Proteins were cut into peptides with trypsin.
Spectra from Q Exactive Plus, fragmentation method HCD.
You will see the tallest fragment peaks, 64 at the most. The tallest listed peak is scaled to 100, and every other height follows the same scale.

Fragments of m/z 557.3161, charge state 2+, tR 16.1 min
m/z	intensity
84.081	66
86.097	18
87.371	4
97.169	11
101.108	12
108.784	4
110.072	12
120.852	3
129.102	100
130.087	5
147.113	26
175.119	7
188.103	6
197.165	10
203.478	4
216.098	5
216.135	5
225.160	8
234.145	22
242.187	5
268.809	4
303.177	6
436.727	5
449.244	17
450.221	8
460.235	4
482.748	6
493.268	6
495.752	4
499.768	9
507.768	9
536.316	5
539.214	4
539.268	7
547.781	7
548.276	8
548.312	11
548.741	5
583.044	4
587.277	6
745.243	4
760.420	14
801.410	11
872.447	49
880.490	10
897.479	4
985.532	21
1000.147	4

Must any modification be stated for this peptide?
No modification to report.

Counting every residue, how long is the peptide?
Its length is 10 residues.

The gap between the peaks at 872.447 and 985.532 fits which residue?
The residue matching the gap of 113.085 is leucine or isoleucine (L/I), residue mass 113.084.

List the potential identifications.
#1 KIATLHSESK (near certain, 99%)

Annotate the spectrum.
  84.081 imm K-NH3
  86.097 imm L/I
  101.108 a(1)
  110.072 imm H
  129.102 y(1)-H2O
  130.087 y(1)-NH3
  147.113 y(1)
  216.135 y(2)-H2O
  225.160 b(2)-NH3
  234.145 y(2)
  242.187 b(2)
  436.727 y(8)^2+
  450.221 y(4)
  493.268 y(9)^2+
  548.312 p-H2O^2+
  587.277 y(5)
  801.410 y(7)
  872.447 y(8)
  880.490 b(8)
  985.532 y(9)

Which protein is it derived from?
Dolichyl-diphosphooligosaccharide--protein glycosyltransferase subunit 2 (OstDelta, Q7K110), residues 73 to 82.

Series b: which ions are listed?
b2 and b8.

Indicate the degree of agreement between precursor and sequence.
Calculated m/z: 557.3168; error: -1.2 ppm.